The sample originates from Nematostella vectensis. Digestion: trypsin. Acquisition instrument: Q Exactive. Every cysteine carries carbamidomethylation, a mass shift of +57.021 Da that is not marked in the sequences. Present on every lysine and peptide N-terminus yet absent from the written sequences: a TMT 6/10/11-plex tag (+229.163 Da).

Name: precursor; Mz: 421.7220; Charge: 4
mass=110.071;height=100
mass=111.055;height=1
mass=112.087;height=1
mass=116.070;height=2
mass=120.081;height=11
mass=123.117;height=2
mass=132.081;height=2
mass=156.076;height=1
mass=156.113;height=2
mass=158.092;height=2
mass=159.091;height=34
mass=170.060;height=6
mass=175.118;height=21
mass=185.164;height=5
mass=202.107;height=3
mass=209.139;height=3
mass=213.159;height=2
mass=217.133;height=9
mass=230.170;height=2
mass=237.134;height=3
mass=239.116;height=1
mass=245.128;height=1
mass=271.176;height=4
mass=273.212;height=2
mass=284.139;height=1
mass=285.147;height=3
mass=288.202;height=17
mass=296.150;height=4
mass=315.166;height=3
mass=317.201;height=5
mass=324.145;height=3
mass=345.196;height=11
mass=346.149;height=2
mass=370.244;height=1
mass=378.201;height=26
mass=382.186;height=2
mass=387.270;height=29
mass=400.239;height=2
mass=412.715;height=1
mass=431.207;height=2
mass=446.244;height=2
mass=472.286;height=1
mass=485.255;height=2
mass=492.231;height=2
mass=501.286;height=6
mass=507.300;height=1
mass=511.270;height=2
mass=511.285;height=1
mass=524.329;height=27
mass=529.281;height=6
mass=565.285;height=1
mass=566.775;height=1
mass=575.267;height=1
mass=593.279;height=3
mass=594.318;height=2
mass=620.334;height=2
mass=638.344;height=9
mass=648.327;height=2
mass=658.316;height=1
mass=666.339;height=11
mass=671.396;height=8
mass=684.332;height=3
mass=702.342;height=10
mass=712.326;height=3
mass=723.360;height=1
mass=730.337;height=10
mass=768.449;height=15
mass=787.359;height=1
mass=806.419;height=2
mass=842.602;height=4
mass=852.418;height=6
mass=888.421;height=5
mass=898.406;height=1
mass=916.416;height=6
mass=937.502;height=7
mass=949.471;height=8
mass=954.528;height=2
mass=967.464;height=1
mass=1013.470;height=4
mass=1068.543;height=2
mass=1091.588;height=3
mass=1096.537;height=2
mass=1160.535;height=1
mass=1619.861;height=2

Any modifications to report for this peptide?
Reportable modification: yes; oxidation on M2.

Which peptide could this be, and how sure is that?
1. DM[+15.9949]THWPFHVIR (prob. 0.99)

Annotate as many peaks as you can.
110.071: immonium H | 112.087: immonium R-NH3 | 120.081: immonium F | 158.092: y1-NH3 | 159.091: immonium W | 175.118: y1 | 185.164: internal-VI-CO | 209.139: internal-HV-CO | 213.159: internal-VI | 217.133: internal-PF-CO | 230.170: intact tag | 237.134: internal-HV | 245.128: internal-PF | 271.176: y2-NH3 | 284.139: internal-WP | 288.202: y2 | 296.150: internal-HW-CO | 317.201: a1 | 324.145: internal-HW | 345.196: b1 | 370.244: y3-NH3 | 382.186: internal-PFH | 387.270: y3 | 431.207: internal-WPF | 492.231: b2 | 507.300: y4-NH3 | 524.329: y4 | 529.281: b3-CH4SO | 565.285: a3 | 575.267: b3-H2O | 593.279: b3 | 666.339: b4-CH4SO | 671.396: y5 | 702.342: a4 | 712.326: b4-H2O | 730.337: b4 | 768.449: y6 | 852.418: b5-CH4SO | 888.421: a5 | 898.406: b5-H2O | 916.416: b5 | 937.502: y7-NH3 | 949.471: b6-CH4SO | 954.528: y7 | 1013.470: b6 | 1091.588: y8 | 1096.537: b7-CH4SO | 1160.535: b7

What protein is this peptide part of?
Uncharacterized protein (NEMVEDRAFT_v1g189485, A7SG65), residues 86 to 96.